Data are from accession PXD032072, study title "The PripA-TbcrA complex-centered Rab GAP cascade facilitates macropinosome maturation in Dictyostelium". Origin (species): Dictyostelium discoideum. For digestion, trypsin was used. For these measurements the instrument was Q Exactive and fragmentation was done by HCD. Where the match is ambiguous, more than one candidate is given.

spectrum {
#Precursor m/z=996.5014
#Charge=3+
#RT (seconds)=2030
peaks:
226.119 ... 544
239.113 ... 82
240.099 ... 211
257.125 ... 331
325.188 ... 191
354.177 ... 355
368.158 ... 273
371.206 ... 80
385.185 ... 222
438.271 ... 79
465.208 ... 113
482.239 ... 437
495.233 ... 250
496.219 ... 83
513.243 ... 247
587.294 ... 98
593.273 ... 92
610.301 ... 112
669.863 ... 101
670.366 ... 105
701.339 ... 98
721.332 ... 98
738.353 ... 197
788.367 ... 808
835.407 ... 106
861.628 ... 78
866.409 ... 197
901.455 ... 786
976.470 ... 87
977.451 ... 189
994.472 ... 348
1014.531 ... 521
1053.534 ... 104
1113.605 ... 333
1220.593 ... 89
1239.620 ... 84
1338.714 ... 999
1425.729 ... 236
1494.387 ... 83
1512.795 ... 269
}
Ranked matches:
* QQQQPQQQPQQQSSPQVIISNNNSPR | 99%
Modifications: none
Elemental formula: C122H199N43O45
Explained intensity: 92%
Bonds covered: 16 of 25
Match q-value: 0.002
Protein: PH domain-containing protein DDB_G0275795 (DDB_G0275795, Q1ZXL0)
Location: 434-459
Species: Dictyostelium discoideum
Order not fixed by the main ion series: P9-Q12, P15-Q16, N22-R26
Interpreted peaks:
m/z 226.119: int(QP)
m/z 239.113: b2-H2O
m/z 240.099: b2-NH3
m/z 257.125: b2
m/z 325.188: int(PQV)
m/z 354.177: int(QQP)
m/z 368.158: b3-NH3
m/z 385.185: b3
m/z 438.271: int(PQVI)
m/z 482.239: int(QQQP)
m/z 495.233: b4-H2O
m/z 496.219: b4-NH3
m/z 513.243: b4
m/z 587.294: y5
m/z 593.273: b5-NH3
m/z 610.301: b5
m/z 669.863: y12++
m/z 670.366: y12++ isotope
m/z 701.339: y6
m/z 721.332: b6-NH3
m/z 738.353: b6
m/z 788.367: y7
m/z 866.409: b7
m/z 901.455: y8
m/z 976.470: b8-H2O
m/z 977.451: b8-NH3
m/z 994.472: b8
m/z 1014.531: y9
m/z 1113.605: y10
m/z 1338.714: y12
m/z 1425.729: y13
m/z 1512.795: y14